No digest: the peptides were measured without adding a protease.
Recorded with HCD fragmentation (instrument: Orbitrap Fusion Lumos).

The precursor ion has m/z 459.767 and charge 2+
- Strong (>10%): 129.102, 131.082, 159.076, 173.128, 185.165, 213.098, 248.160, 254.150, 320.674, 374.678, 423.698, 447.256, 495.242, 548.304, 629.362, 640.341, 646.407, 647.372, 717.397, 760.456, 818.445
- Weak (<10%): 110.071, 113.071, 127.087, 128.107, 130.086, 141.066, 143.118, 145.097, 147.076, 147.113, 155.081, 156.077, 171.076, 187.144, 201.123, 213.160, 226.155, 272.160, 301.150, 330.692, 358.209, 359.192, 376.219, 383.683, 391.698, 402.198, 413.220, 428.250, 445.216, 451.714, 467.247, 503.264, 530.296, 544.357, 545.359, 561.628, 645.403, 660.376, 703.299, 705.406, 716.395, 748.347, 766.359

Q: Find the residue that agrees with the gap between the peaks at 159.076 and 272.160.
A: Difference 113.084, in line with leucine or isoleucine (L/I) (residue mass 113.084).

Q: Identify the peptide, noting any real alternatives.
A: GTIVTAQTK (prob. 99%)

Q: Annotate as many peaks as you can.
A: 147.11 is y1; 248.16 is y2; 376.22 is y3; 447.26 is y4; 548.30 is y5; 647.37 is y6; 760.46 is y7; 159.08 is b2; 272.16 is b3; 129.10 is y1-H2O; 130.09 is y1-NH3; 358.21 is y3-H2O; 359.19 is y3-NH3; 530.30 is y5-H2O; 629.36 is y6-H2O; 141.07 is b2-H2O; 254.15 is b3-H2O; 131.08 is a2; 173.13 is int(VT-CO); 185.17 is int(IV-CO); 201.12 is int(VT); 213.16 is int(IV); 301.15 is int(TAQ); 402.20 is int(TAQT)

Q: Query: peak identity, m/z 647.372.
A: m/z 647.372 is labelled y6, which refers to the last 6 residues (VTAQTK), charge 1+.

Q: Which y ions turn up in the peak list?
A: y1, y2, y3, y4, y5, y6 and y7.

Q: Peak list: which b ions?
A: b2 and b3.

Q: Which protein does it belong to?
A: Nuclear receptor coactivator 3 (NCOA3, Q9Y6Q9), residues 340 to 348.